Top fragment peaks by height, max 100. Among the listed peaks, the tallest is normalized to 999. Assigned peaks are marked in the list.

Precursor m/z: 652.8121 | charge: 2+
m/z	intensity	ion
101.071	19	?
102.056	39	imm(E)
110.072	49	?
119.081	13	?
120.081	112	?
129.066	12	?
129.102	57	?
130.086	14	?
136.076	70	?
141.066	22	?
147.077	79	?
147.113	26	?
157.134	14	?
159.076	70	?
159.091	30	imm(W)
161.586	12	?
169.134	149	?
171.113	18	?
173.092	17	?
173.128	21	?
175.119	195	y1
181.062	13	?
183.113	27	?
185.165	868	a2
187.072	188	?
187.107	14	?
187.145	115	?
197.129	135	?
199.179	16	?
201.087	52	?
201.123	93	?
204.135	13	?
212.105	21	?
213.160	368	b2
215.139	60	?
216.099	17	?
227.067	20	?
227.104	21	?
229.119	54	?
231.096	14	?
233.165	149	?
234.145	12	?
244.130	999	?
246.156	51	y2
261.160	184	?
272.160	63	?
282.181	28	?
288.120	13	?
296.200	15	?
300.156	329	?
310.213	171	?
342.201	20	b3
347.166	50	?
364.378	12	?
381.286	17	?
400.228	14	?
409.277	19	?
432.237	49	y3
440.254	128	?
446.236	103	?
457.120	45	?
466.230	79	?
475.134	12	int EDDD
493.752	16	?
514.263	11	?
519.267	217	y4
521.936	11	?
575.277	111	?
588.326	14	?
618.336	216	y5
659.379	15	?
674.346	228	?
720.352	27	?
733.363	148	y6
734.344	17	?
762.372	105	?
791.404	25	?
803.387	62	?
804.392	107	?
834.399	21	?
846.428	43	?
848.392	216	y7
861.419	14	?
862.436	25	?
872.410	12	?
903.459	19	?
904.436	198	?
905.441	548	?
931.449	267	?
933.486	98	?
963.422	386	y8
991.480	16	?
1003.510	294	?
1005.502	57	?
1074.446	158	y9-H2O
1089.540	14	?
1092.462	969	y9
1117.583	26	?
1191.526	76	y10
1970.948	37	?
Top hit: LVEDDDVSWAR (0.99)
Modified residues: none | Molecular formula: C56H85N15O21 | Precursor mass error: +4.0 ppm | Bond coverage: 10 of 10 | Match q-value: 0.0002 | Protein: Nucleoporin POM152 (SMACR_03501, A0A8S8ZKJ1) | Protein's organism: Sordaria macrospora | Precursor neutral mass: 1303.610 Da | Order taken from the database: none

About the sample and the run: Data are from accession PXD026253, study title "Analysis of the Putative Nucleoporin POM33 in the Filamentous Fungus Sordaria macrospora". Species: Sordaria macrospora. Cleaved with trypsin. Note that the instrument was Q Exactive HF. Multiply charged fragments may be listed at their singly charged m/z, since the data were charge-deconvoluted.